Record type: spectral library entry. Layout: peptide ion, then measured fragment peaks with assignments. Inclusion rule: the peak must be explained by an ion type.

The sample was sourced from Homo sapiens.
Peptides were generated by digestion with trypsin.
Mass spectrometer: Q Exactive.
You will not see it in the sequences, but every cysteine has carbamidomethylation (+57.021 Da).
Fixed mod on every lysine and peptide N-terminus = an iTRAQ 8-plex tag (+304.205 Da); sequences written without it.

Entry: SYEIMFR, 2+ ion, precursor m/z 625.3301
104.0530 16 M immonium
136.0756 34 Y immonium
158.0923 30 y1-NH3+
175.1190 100 y1+
305.1586 35 y2-NH3+
392.2423 26 b1+
436.2033 16 y3-NH3+
555.3045 16 b2+
566.3123 43 y4+
684.3475 73 b3+
695.3531 16 y5+
797.4316 33 b4+
858.4165 21 y6+
How sure: 0.99

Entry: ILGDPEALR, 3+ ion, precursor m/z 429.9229
158.0920 11 y1-NH3+
171.1132 7 LG internal
175.1190 41 y1+
199.1077 15 PE-CO internal
227.1026 17 PE internal
271.1760 7 y2-NH3+
286.1402 6 LGD internal
288.2035 6 y2+
293.1714 24 y5++
298.1397 17 PEA internal
342.2142 5 y3-NH3+
359.2402 38 y3+
390.2986 15 a1+
418.2936 82 b1+
470.2721 8 y4-H2O+
488.2830 37 y4+
568.3093 7 y5-NH3+
585.3358 100 y5+
703.4273 6 b4+
757.3825 7 y7+
How sure: 0.99

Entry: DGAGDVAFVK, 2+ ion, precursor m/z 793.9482
305.2080 78 tag ion
420.2356 91 b1+
451.3137 100 y1+
550.3837 18 y2+
720.3394 66 b5+
890.4434 34 b7+
1037.5063 18 b8+
1167.6588 19 y9+
How sure: 0.99

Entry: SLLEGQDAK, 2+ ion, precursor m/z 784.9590
305.2118 27 tag ion
364.2505 11 a1+
392.2447 100 b1+
451.3186 45 y1+
477.3331 37 a2+
487.3175 44 b2-H2O+
505.3294 86 b2+
522.3557 85 y2+
590.4169 21 a3+
618.4141 59 b3+
637.3824 20 y3+
747.4546 57 b4+
804.4755 12 b5+
822.4603 28 y5+
932.5388 15 b6+
951.5143 17 y6+
1029.5463 11 b7-H2O+
1047.5603 37 b7+
1064.5916 13 y7+
1118.6028 13 b8+
How sure: 0.99